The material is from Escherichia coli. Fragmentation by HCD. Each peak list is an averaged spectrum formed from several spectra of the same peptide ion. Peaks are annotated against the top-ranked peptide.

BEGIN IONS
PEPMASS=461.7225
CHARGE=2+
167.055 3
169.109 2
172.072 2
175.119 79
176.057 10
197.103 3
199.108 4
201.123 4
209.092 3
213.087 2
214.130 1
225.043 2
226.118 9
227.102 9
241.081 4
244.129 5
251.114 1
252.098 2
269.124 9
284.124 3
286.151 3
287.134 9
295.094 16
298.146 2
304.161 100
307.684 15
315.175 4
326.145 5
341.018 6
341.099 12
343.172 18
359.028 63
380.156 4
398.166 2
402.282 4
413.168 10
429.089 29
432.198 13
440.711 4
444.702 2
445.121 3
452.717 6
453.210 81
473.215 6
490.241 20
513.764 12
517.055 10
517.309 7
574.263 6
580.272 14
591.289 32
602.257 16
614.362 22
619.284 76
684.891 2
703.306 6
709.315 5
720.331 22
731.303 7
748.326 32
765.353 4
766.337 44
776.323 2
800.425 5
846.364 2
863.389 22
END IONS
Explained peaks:
y1: 175.119
y2: 304.161
y4: 580.272
y5: 709.315
y6: 766.337
b2: 214.130
b3: 343.172
b4: 490.241
b5: 619.284
b6: 748.326
y2-H2O: 286.151
y2-NH3: 287.134
b2-NH3: 197.103
b3-NH3: 326.145
b4-NH3: 473.215
b5-NH3: 602.257
b6-NH3: 731.303
a3: 315.175
a5: 591.289
a6: 720.331
precursor-H2O^2: 452.717
precursor-NH3^2: 453.210
Possible identities:
1. RGEFEER (prob. 0.99)
Mods: none
Source protein: Chaperone protein ClpB (clpB, P63284)
Protein's organism: Escherichia coli